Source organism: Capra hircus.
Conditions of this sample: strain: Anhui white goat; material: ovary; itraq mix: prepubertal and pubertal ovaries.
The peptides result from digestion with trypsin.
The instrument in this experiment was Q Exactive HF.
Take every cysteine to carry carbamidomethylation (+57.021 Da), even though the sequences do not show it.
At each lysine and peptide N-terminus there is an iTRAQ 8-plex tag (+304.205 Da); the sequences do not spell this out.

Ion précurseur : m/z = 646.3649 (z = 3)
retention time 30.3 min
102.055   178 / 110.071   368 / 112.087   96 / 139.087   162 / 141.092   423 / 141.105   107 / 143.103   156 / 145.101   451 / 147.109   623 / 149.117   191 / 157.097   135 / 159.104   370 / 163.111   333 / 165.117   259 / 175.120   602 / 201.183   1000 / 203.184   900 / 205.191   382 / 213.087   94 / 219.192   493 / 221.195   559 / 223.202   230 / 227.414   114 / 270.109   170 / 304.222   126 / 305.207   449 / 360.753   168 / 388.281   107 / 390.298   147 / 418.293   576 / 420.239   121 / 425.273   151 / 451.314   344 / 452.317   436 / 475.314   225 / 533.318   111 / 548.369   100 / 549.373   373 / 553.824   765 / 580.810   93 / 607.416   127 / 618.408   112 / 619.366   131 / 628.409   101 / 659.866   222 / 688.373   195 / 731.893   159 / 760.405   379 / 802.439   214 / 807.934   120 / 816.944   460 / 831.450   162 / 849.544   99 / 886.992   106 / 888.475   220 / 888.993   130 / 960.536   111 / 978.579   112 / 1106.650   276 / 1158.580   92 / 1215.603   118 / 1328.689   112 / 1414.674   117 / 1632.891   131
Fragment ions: imm. E 102.055, imm. R-NH3 112.087, y1 175.120, int(GPD) 270.109, y3^2 360.753, a1 390.298, b1 418.293, y4^2 425.273, b2 475.314, y7^2 553.824, y2 607.416, b4 619.366, y9^2 659.866, y10^2 688.373, y11^2 731.893, y12^2 760.405, b6 831.450, y4 849.544, b7 888.475, y5 978.579, y7 1106.650
Peptide: LGSGPDGAEEIKR [confident]
Mods: only the fixed ones | Elemental formula: C69[13C]14H141N23[15N]2O27 | Monoisotopic mass: 1936.0839 Da | Error: -5.7 ppm | Share of listed intensity explained: 31% | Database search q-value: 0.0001 | Organism: Capra hircus | Precursor neutral mass: 1936.073 Da | Residues whose order the peaks leave open: P5-D6